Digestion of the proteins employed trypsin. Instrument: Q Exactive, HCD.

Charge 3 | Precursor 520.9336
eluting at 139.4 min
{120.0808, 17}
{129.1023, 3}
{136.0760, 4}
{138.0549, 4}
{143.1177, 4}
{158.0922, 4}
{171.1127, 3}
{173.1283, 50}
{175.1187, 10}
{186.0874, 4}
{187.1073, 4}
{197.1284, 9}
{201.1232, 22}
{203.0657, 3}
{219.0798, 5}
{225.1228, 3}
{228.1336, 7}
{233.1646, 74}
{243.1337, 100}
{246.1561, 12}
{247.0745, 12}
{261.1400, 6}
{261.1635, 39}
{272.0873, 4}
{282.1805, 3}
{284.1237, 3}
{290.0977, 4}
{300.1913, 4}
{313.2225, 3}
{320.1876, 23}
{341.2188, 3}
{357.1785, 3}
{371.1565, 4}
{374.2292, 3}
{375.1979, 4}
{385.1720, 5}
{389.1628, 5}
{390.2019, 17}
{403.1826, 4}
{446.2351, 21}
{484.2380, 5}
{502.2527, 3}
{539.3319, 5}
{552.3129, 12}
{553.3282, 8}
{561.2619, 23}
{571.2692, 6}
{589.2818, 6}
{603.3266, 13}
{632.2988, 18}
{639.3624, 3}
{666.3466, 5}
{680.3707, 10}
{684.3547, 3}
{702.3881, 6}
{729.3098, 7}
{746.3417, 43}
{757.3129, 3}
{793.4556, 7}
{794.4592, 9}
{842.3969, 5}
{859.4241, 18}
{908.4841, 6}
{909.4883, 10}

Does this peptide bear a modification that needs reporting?
Yes, the peptide bears deamidation on N5.

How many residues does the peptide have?
Length: 15 residues.

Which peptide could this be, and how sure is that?
SIVSN(deam)SIINADAEAR (prob. 0.98)

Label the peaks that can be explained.
- a2, 173.1283
- y7, 746.3417
- y5, 561.2619
- b2, 201.1232
- y4, 446.2351
- y6, 632.2988
- y8, 859.4241
- y2, 246.1561
- y1, 175.1187
- y7-NH3, 729.3098
- b6-H2O, 571.2692
- b6, 589.2818
- y8-NH3, 842.3969
- b5-H2O, 484.2380
- y3, 375.1979
- SN(deam)S internal, 290.0977
- SN(deam)S-H2O internal, 272.0873
- y1-NH3, 158.0922
- b3, 300.1913
- SN(deam)SI internal, 403.1826
- b7-H2O, 684.3547
- IIN internal, 341.2188
- b5, 502.2527
- b3-H2O, 282.1805

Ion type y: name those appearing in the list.
y1, y2, y3, y4, y5, y6, y7 and y8.

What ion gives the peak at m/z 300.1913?
m/z: 300.1913 | Ion: b3 | Description: the first 3 residues (SIV), charge 1+

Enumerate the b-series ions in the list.
b2, b3, b5 and b6.